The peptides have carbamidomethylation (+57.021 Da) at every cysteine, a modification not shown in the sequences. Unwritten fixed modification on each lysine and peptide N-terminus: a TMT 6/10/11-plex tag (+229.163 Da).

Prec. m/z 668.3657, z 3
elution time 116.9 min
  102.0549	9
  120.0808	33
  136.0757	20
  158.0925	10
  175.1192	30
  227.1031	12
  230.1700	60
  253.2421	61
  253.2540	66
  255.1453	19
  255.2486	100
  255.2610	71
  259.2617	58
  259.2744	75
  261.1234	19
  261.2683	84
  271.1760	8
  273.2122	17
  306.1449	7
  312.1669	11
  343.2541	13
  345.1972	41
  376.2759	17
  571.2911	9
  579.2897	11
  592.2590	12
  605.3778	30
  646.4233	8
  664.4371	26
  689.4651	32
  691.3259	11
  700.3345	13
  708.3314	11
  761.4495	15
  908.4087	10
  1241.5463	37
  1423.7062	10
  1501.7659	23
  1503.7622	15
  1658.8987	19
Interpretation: DPEEPEKDFGLLR
Match probability: 90%
Runners-up: -
Elemental formula: C84[13C]8H145N19[15N]2O28; Theoretical neutral mass: 2002.0777 Da; Intensity explained: 23%; Bond coverage: 5 of 12; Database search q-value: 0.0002; Protein: Small subunit ribosomal protein S27 (MGAL_10B079968, A0A8B6C2W0); Protein positions: 309-321
Ions assigned: 175.1192 (y1), 605.3778 (y5), 1658.8987 (y12), 345.1972 (b1), 571.2911 (b3), 700.3345 (b4), 158.0925 (y1-17), 271.1760 (y2-17), 102.0549 (imm E), 120.0808 (imm F), 230.1700 (intact tag)

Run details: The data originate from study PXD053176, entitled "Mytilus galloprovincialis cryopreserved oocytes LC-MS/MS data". The sample was sourced from Mytilus galloprovincialis. Protein extraction, acetone precipitation, TCEP reduction, iodoacetamide alkylation, trypsin digestion, TMT10plex labelling, multiplexing and pre-fractionation into 8 fractions; LC-ESI-MS/MS on an LTQ Orbitrap Elite. Sample conditions: material: oocytes; multiplexed conditions: seawater control, DMSO 1.5 M, ethylene glycol 1.5 M, each cryoprotectant with flash freezing or monitored slow freezing; fraction: 3. Enzyme: trypsin. The instrument in this experiment was LTQ Orbitrap Elite.